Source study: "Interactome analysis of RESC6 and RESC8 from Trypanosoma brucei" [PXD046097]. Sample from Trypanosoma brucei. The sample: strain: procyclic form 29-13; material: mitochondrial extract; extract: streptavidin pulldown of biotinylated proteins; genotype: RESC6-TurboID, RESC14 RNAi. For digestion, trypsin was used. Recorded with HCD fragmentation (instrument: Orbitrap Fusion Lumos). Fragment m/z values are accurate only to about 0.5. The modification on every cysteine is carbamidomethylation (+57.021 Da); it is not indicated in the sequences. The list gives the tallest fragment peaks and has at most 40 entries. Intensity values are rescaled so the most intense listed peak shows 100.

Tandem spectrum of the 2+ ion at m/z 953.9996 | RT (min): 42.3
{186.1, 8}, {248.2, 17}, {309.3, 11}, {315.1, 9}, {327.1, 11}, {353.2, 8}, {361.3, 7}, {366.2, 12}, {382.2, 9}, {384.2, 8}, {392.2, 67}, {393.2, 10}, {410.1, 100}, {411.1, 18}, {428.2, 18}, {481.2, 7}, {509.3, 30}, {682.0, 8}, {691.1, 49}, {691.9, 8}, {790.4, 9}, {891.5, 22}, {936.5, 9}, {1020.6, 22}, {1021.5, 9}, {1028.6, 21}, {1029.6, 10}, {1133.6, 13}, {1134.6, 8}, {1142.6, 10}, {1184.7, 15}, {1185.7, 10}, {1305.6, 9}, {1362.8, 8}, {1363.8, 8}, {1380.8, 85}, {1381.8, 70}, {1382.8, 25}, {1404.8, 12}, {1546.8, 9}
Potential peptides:
1) AN(-nh3)GTTVPVGVHTSNVEITK - weak, 55%
Neutral mass: 1905.985 Da
Interpreted peaks:
y2+	248.2
b4-H2O+	309.3
b4+	327.1
y3+	361.3
b5-H2O+	410.1
b5+	428.2
b6-H2O+	509.3
y13-H2O++	682.0
y13++	691.1
y7+	790.4
y8+	891.5
y9+	1028.6
y9+ isotope	1029.6
y11+	1184.7
y11+ isotope	1185.7
y13-H2O+	1362.8
y13-NH3+	1363.8
y13+	1380.8
y13+ isotope	1381.8
b16+	1546.8